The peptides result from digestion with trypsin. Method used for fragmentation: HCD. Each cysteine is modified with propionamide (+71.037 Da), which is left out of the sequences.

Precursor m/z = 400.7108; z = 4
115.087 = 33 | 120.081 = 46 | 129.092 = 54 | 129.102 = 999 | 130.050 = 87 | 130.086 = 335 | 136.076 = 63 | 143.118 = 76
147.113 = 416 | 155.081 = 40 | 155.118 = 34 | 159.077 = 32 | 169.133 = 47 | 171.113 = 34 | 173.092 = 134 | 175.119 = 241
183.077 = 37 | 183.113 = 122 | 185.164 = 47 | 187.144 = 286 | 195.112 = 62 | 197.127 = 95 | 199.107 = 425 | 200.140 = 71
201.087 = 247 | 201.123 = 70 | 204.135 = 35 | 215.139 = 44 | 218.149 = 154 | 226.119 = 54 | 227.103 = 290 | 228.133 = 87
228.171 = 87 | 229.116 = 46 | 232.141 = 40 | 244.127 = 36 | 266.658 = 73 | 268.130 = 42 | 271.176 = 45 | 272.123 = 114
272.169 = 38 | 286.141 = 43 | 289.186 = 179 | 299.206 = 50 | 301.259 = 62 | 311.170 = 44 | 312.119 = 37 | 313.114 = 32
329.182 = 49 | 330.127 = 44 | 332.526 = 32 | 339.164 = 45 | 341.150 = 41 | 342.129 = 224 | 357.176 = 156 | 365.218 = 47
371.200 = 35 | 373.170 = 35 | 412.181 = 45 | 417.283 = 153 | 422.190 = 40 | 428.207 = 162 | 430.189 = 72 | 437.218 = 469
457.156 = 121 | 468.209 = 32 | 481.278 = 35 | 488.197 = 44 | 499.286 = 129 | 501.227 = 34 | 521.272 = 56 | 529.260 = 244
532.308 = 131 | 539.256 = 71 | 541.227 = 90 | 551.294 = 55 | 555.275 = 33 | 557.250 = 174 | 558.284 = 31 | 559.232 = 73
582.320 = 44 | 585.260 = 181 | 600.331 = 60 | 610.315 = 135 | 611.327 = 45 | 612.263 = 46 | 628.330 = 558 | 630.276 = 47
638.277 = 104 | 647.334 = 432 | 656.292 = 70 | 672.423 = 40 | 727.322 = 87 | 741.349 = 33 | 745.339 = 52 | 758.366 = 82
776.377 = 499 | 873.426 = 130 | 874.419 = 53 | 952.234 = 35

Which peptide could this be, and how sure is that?
VKAEAEVPEDDKAAK (prob. 0.99)

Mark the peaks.
147.113 = y1 +K, 218.149 = y2 +A, 289.186 = y3 +A, 417.283 = y4 +K, 532.308 = y5 +D, 266.658 = y5 2+, 647.334 = y6 +D, 776.377 = y7 +E, 873.426 = y8 +P, 437.218 = y8 2+, 228.171 = b2 +VK, 299.206 = b3 +A, 499.286 = b5 +EA, 628.330 = b6 +E, 129.102 = y1-H2O, 130.086 = y1-NH3, 200.140 = y2-H2O, 201.123 = y2-NH3, 271.176 = y3-H2O, 758.366 = y7-H2O, 481.278 = b5-H2O, 610.315 = b6-H2O, 600.331 = a6, 272.123 = internal-AEA, 311.170 = internal-KAE-H2O, 312.119 = internal-EAE-H2O, 329.182 = internal-KAE, 330.127 = internal-EAE, 342.129 = internal-PED, 430.189 = internal-DDKA, 457.156 = internal-PEDD, 488.197 = internal-EDDK, 656.292 = internal-PEDDKA

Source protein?
RRM domain-containing protein (PANT1444_LOCUS19668, A0A7S0I2A3, Phaeocystis antarctica), residues 31 to 45.